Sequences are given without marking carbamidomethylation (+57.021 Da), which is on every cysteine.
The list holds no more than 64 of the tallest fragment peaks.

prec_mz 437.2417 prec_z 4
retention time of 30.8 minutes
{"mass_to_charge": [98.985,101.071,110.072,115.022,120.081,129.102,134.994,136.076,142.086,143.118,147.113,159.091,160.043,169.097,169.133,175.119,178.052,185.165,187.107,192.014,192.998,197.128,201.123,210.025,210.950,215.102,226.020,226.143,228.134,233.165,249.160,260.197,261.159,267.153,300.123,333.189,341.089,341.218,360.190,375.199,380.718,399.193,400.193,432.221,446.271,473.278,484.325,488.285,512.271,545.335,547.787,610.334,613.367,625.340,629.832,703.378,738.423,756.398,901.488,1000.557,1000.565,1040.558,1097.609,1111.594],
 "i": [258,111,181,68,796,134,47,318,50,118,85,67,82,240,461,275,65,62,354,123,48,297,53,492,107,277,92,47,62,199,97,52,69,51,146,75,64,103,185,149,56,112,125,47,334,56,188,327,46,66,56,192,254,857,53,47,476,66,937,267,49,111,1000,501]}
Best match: IVQFFAQRPQVQER
Est. probability: 0.99
Matched intensity: 20%
Bonds covered: 7 of 13
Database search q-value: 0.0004
Ion assignments: [(101.071, "imm. Q"), (120.081, "imm. F"), (175.119, "y1"), (185.165, "a2"), (341.218, "b3"), (432.221, "y3"), (488.285, "b4"), (512.271, "y8-17^2"), (547.787, "y9-17^2"), (629.832, "y10^2"), (703.378, "y11^2"), (756.398, "y6"), (1040.558, "y8"), (1111.594, "y9")]

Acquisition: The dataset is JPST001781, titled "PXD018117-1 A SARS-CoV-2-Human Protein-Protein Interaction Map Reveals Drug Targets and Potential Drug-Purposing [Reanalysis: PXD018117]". Enzymatic digestion was performed using trypsin. Acquisition was done on Q Exactive Plus.